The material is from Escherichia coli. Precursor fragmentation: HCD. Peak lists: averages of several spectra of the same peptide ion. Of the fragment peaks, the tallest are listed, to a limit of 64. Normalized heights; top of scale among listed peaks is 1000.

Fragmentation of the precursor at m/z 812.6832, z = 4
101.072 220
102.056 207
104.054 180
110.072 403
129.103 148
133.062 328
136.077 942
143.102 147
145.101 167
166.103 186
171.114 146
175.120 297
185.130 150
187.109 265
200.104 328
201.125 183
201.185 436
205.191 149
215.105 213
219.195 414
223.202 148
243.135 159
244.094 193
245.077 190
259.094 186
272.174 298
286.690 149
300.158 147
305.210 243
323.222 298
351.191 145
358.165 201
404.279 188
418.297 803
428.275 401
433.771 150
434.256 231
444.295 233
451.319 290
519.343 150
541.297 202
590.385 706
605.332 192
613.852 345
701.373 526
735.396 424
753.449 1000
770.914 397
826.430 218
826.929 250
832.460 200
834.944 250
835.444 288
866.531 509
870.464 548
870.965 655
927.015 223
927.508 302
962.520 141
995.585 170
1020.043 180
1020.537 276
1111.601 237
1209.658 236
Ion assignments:
m/z 101.07: Q immonium
m/z 102.06: E immonium
m/z 136.08: Y immonium
m/z 175.12: y1
m/z 185.13: internal-AL
m/z 187.11: internal-DV-28
m/z 200.10: internal-AQ
m/z 215.11: internal-DV
m/z 243.14: internal-IE
m/z 244.09: internal-GAD
m/z 245.08: internal-ED
m/z 272.17: y2
m/z 300.16: internal-DAL
m/z 305.21: tag ion
m/z 351.19: y6^2
m/z 358.17: internal-IED
m/z 418.30: b1
m/z 428.28: y3
m/z 519.34: b2
m/z 590.39: b3
m/z 605.33: y11-17^2
m/z 613.85: y11^2
m/z 701.37: y6
m/z 735.40: y14^2
m/z 753.45: b4
m/z 770.91: y15^2
m/z 826.43: y16-17^2
m/z 826.93: y16-17^2 isotope
m/z 834.94: y16^2
m/z 835.44: y16^2 isotope
m/z 866.53: b5
m/z 870.46: y17^2
m/z 870.97: y17^2 isotope
m/z 927.02: y18^2
m/z 927.51: y18^2 isotope
m/z 962.52: y19^2
m/z 995.59: b6
m/z 1020.04: y20^2
m/z 1020.54: y20^2 isotope
m/z 1209.66: b8
Matches:
1) [iTRAQ8plex]-ITAYIEDVDALAQAGADIIAIDGTDRPR (confident, 99%)
Modifications: an iTRAQ 8-plex tag on the N-terminus
Elemental formula: C134[13C]7H231N38[15N]O48
Monoisotopic mass: 3246.7039 Da
Cleavages seen: 18 of 27
Source protein: Putative N-acetylmannosamine-6-phosphate 2-epimerase (nanE, P0A761)
Location: 84-111
Residues the ladder does not order: D7-V8, G15-D17, I18-D22, G23-D25